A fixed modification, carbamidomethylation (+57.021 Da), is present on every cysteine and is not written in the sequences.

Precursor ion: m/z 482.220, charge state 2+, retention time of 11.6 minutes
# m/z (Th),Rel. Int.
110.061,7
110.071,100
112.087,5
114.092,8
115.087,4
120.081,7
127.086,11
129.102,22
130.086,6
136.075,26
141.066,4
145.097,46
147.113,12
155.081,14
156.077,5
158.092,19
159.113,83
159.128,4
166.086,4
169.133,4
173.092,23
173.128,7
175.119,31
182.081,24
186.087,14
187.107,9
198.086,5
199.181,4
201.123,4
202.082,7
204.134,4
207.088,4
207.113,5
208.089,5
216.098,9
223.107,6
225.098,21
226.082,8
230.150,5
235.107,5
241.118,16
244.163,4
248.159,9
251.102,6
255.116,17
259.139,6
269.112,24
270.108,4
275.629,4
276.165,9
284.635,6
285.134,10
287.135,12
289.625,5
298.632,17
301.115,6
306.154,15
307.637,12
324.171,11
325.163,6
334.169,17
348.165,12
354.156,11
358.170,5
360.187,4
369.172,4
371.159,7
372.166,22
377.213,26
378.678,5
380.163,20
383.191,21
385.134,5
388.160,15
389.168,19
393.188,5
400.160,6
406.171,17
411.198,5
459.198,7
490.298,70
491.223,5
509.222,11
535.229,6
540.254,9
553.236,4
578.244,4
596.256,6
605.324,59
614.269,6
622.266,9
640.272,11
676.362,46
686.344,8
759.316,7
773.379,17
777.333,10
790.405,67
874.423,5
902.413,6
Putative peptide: SVHSFHSY
How sure: firm
Modified residues: none
Molecular formula: C44H58N12O13
Calculated mass: 962.4246 Da
Intensity explained: 35%
Backbone bonds with an ion: 6 of 7
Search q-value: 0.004
Specificity: one end was not made by the enzyme
Labelled peaks:
mz,ion
110.071,imm H
120.081,imm F
136.075,imm Y
159.113,a(2)
182.081,y(1)
187.107,b(2)
251.102,y(2)-H2O
269.112,y(2)
306.154,b(3)-H2O
348.165,b(6) 2+
354.156,HSF-H2O internal
372.166,HSF internal
380.163,y(6)-H2O 2+
388.160,y(3)-H2O
389.168,y(6) 2+
393.188,b(4)-H2O
406.171,y(3)
411.198,b(4)
459.198,SFHS internal
509.222,HSFH internal
535.229,y(4)-H2O
540.254,b(5)-H2O
553.236,y(4)
622.266,y(5)-H2O
640.272,y(5)
759.316,y(6)-H2O
777.333,y(6)

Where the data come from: Cleaved with trypsin. Tandem mass spectra were obtained on Q Exactive by means of HCD fragmentation.